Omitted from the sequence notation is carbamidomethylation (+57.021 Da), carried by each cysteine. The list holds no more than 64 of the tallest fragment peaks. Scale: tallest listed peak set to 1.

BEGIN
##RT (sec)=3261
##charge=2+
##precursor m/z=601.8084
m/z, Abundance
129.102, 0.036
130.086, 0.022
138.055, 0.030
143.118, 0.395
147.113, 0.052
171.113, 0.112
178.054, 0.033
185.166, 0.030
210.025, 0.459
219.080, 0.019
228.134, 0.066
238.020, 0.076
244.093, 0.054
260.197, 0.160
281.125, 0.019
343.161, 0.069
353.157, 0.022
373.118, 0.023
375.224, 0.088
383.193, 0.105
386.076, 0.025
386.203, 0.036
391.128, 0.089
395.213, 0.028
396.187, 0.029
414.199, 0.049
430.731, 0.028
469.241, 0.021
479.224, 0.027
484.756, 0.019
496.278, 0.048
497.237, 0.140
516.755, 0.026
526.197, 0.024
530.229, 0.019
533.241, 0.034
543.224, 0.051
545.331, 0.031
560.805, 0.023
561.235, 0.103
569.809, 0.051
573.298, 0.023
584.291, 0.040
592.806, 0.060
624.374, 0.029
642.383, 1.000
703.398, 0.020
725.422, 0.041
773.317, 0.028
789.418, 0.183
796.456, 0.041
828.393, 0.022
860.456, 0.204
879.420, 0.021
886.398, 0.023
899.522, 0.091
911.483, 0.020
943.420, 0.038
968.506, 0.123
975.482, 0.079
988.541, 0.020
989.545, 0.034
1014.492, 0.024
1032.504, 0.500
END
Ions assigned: {"642.383": "y6", "1032.504": "y10", "143.118": "a2", "860.456": "y8", "789.418": "y7", "260.197": "y2", "497.237": "b6-64", "968.506": "y10-64", "171.113": "b2", "383.193": "internal PGLD", "561.235": "b6", "391.128": "internal GDAM(ox)", "375.224": "y3", "975.482": "y9", "343.161": "b4", "228.134": "b3", "592.806": "precursor-18(2+)", "244.093": "internal GDA", "147.113": "y1", "569.809": "precursor-64(2+)", "543.224": "b6-18", "414.199": "b5", "496.278": "internal PGLDI", "725.422": "y7-64", "796.456": "y8-64", "943.420": "b10", "129.102": "y1-18", "386.203": "y7-18(2+)", "533.241": "a6", "545.331": "y5", "624.374": "y6-18", "396.187": "b5-18", "395.213": "y7(2+)", "430.731": "y8(2+)", "516.755": "y10(2+)", "1014.492": "y10-18", "573.298": "y11(2+)", "828.393": "b9", "130.086": "y1-17", "879.420": "b10-64", "911.483": "y9-64", "219.080": "internal AM(ox)", "484.756": "y10-64(2+)"}
Call: GLGDAM(ox)PGLDIK (0.99)
Modified residues: oxidation on M6 | Monoisotopic mass: 1201.6013 Da | Share of listed intensity explained: 80% | Organism: Dehalococcoides mccartyi | Observed mass: 1201.602 Da

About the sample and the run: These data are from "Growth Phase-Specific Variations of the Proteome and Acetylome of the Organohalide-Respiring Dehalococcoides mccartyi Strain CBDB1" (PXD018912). Species: Dehalococcoides mccartyi CBDB1. Recorded for this sample: strain: CBDB1; material: cells; medium: carbonate-buffered synthetic medium with acetate, hydrogen and 1,2,3-trichlorobenzene. Digestion of the proteins employed trypsin.